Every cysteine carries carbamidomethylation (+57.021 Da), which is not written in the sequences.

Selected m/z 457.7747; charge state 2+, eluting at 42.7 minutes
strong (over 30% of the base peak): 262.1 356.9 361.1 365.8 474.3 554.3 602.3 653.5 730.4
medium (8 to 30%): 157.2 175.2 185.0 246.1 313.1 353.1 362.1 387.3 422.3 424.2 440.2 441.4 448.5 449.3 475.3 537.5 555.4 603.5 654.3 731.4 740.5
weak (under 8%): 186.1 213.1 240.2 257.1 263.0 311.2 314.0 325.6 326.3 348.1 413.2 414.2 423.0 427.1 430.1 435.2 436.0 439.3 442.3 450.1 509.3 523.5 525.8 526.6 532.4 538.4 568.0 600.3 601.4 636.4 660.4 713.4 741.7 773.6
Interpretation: ALQQIVSR (confidence 99%)
Mods: none
Molecular formula: C39H71N13O12
Calculated mass: 913.5345 Da
Error: +0.4 ppm
Matched intensity: 70%
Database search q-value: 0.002
Taxon: Thermaerobacillus caldiproteolyticus
Precursor neutral mass: 913.535 Da
Cleavage: one end was not made by the enzyme
Ion assignments:
- y1, 175.2
- y2, 262.1
- y3, 361.1
- y4, 474.3
- y5, 602.3
- y6, 730.4
- y6++, 365.8
- y7++, 422.3
- b2, 185.0
- b3, 313.1
- b5, 554.3
- b6, 653.5
- b7, 740.5
- y6-NH3, 713.4
- b4-NH3, 424.2
- precursor-H2O++, 448.5
- y3 isotope, 362.1
- y4 isotope, 475.3
- b5 isotope, 555.4
- y5 isotope, 603.5
- b6 isotope, 654.3
- y6 isotope, 731.4
- b7 isotope, 741.7

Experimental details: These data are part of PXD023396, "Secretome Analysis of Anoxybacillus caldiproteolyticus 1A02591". Taxonomy: Thermaerobacillus caldiproteolyticus. The sample: strain: 1A02591; material: culture supernatant (secretome); medium: casein medium (0.3% casein, 0.2% yeast extract, artificial seawater, pH 7.5); time: 12 h growth at 55°C; extract: TCA/acetone precipitated proteins, trypsin digest; genome: JAEILW000000000. The protease used was trypsin. The measurements used LTQ Orbitrap Elite as the mass spectrometer and CID for fragmentation. Fragment tolerance: 0.5 m/z.